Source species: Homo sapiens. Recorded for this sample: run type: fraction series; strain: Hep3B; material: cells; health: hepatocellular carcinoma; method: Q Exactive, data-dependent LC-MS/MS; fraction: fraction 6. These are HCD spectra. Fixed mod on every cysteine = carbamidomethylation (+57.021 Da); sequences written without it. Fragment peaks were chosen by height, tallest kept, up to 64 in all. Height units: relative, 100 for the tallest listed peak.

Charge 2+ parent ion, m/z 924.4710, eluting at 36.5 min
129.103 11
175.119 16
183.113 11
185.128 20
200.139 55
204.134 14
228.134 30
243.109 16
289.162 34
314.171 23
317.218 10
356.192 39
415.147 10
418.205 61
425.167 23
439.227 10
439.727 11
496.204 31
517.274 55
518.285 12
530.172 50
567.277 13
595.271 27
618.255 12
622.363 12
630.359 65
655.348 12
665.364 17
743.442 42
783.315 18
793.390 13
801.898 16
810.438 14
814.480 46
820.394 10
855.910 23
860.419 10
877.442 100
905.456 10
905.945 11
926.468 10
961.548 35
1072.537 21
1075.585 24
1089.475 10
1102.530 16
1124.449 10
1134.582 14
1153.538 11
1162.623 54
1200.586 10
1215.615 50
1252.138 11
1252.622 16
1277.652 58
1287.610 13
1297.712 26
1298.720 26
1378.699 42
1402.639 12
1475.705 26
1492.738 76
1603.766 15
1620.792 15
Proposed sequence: NLQNTDSNFALLVENR - 0.90
Elemental formula: C78H126N24O28
Calculated mass: 1846.9173 Da
Explained intensity: 52%
Protein match: Proteasome assembly chaperone 4 (PSMG4, Q5JS54)
Stretches of unproven order: N1-L2
Explained peaks: 175.119 is y1+ | 185.128 is int. AL | 200.139 is a2+ | 228.134 is b2+ | 243.109 is int. QN | 289.162 is y2+ | 356.192 is b3+ | 418.205 is y3+ | 517.274 is y4+ | 630.359 is y5+ | 743.442 is y6+ | 801.898 is y14-H2O++ | 814.480 is y7+ | 961.548 is y8+ | 1075.585 is y9+ | 1162.623 is y10+ | 1277.652 is y11+ | 1378.699 is y12+ | 1475.705 is y13-NH3+ | 1492.738 is y13+ | 1603.766 is y14-NH3+ | 1620.792 is y14+